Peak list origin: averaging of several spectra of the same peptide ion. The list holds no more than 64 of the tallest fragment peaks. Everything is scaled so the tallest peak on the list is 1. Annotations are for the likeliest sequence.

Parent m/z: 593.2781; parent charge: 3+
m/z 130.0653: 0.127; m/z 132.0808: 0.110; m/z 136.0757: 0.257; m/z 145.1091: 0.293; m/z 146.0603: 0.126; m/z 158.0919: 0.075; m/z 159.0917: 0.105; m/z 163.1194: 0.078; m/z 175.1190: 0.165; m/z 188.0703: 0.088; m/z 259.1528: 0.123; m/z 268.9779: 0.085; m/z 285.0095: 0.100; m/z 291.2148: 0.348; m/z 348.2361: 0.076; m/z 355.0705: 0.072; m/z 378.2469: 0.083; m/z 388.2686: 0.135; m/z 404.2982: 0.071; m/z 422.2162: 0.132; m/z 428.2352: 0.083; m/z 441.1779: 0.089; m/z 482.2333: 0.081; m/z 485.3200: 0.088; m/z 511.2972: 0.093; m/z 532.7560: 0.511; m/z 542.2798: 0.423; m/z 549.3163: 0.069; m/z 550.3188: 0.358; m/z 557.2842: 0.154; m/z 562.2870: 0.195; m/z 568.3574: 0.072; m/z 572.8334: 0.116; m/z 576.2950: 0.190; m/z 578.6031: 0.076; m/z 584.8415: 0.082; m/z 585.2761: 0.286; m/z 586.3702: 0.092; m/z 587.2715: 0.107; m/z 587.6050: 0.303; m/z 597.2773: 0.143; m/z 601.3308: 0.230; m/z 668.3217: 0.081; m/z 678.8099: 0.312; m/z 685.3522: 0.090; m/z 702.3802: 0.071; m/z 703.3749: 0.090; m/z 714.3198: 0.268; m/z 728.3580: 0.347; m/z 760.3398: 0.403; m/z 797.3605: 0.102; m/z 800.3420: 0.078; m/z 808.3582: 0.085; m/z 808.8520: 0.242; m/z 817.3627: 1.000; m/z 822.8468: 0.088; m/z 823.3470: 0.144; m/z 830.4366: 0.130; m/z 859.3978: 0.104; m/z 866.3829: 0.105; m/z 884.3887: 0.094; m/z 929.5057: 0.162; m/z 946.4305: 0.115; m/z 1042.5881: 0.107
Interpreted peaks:
ion	m/z
y1+ +R	175.1190
y7++	482.2333
y8++ +T	532.7560
y9++ +E	597.2773
y10++ +Y	678.8099
y11++ +Y	760.3398
b1+ +[iTRAQ4plex]-N	259.1528
b2+ +Y	422.2162
b3+ +Y	585.2761
b4+ +E	714.3198
y1-NH3+	158.0919
y3-NH3+	428.2352
y4-NH3+	542.2798
y5-NH3+	728.3580
y6-NH3+	859.3978
y7-NH3+	946.4305
b5-H2O+	797.3605
b6-H2O+	884.3887
a3+	557.2842
precursor-H2O+++	587.2715
precursor-NH3+++	587.6050
immonium Y	136.0757
immonium W	159.0917
tag ion	145.1091
Rank 1: [iTRAQ4plex]-NYYETSMWNNRR
Estimated probability: 99%
Modifications: an iTRAQ 4-plex tag on the N-terminus; Formula: C74[13C]3H112N23[15N]O23S; Theoretical neutral mass: 1776.8124 Da; Explained intensity: 47%; From protein: DNA/RNA-binding protein ALBA2 (ALBA2, Q8IDN4); Protein positions: 195-206; Order not fixed by the main ion series: S6-R11

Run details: Source organism: Plasmodium falciparum. Peptide fragmentation: HCD.